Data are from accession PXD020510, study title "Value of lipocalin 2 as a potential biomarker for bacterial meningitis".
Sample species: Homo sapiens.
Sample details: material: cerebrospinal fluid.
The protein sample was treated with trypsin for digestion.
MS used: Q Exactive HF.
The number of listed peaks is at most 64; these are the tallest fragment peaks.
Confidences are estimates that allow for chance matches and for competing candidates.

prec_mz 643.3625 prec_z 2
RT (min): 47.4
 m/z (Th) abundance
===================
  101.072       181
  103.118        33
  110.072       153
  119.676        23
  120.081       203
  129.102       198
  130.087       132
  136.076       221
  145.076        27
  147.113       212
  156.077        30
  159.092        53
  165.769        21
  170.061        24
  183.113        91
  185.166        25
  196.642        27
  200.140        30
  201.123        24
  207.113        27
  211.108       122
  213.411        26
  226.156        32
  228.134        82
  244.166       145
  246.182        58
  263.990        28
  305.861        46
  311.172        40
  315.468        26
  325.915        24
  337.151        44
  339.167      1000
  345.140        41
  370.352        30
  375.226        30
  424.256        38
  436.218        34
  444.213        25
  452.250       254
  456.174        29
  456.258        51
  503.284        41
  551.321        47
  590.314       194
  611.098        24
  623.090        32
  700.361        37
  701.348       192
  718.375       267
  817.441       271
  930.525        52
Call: QVQLVQSGAEVK
Confidence: very strong
Lower-ranked matches: none in contention
Modifications: none
Formula: C55H96N16O19
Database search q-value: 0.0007
Measured neutral mass: 1284.710 Da
Termini: one end was not made by the enzyme
Order not fixed by the main ion series: Q1-V2, G8-A9
Explained peaks:
mz,ion
101.072,a1
129.102,y1-H2O
130.087,y1-NH3
147.113,y1
200.140,a2
211.108,b2-NH3
228.134,b2
246.182,y2
339.167,b3-NH3
345.140,SGAE internal
375.226,y3
452.250,b4-NH3
503.284,y5
551.321,b5-NH3
590.314,y6
700.361,y7-H2O
701.348,y7-NH3
718.375,y7
817.441,y8
930.525,y9